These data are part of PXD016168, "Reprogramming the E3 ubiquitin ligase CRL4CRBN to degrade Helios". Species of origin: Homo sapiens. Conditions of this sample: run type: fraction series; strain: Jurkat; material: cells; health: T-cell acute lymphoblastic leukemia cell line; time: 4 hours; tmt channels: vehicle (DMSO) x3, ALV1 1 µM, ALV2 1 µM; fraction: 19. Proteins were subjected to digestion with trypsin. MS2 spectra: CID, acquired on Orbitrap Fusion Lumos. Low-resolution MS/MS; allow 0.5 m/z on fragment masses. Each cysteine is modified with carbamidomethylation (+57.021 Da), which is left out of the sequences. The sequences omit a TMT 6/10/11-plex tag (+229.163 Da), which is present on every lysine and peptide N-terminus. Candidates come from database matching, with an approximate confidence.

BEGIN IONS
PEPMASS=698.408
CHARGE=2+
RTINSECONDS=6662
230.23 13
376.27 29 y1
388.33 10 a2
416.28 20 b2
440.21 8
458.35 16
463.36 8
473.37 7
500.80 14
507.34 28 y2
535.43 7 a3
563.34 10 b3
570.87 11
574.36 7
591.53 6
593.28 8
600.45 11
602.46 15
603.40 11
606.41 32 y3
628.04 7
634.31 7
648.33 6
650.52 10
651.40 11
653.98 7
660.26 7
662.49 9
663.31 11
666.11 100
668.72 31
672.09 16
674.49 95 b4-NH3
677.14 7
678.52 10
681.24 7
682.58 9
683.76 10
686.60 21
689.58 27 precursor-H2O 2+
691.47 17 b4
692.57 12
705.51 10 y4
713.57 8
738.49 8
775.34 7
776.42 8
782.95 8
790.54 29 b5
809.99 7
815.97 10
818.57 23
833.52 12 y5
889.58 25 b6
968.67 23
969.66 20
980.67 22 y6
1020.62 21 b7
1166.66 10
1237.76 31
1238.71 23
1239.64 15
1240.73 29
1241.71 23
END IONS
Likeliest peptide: GEFQVVMK
Conf.: very strong
Modified residues: only the fixed ones | Calculated monoisotopic mass: 1394.7998 Da | Share of listed intensity explained: 37% | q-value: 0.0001 | Measured neutral mass: 1394.801 Da | Order not shown by the fragments: G1-E2